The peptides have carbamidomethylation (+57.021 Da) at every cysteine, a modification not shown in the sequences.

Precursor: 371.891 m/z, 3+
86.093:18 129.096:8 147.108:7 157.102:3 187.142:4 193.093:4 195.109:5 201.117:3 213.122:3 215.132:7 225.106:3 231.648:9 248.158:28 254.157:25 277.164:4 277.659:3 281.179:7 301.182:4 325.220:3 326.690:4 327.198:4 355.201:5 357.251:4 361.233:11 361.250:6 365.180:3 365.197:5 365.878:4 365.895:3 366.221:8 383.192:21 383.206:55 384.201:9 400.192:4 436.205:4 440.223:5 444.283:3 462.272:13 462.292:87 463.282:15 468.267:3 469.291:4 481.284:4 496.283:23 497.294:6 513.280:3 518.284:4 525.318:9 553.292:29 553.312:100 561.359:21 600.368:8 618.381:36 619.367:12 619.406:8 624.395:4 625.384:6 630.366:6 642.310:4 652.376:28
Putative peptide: RPELGVTLTK
Certainty: 99%
Modifications: none
Formula: C49H88N14O15
Monoisotopic mass: 1112.6554 Da
Explained intensity: 62%
Bond coverage: 7 of 9
Protein's organism: Homo sapiens
Stretches of unproven order: R1-P2, T9-K10
Fragment assignments:
b5 553.312
y4 462.292
b3 383.206
y6 618.381
y2 248.158
b6 652.376
b2 254.157
b4 496.283
y5 561.359
y4²⁺ 231.648
precursor-NH3³⁺ 366.221
y6-H2O 600.368
y5²⁺ 281.179
y3 361.250
b3-H2O 365.197
y6-NH3²⁺ 301.182
b6²⁺ 326.690
precursor-H2O³⁺ 365.895
y4-H2O 444.283

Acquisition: Taxonomy: Homo sapiens. Sample details: strain: 201B7 induced pluripotent stem cell line (passage 32); material: cell lysate tryptic digest. Enzyme: trypsin. For these measurements the instrument was TripleTOF 5600.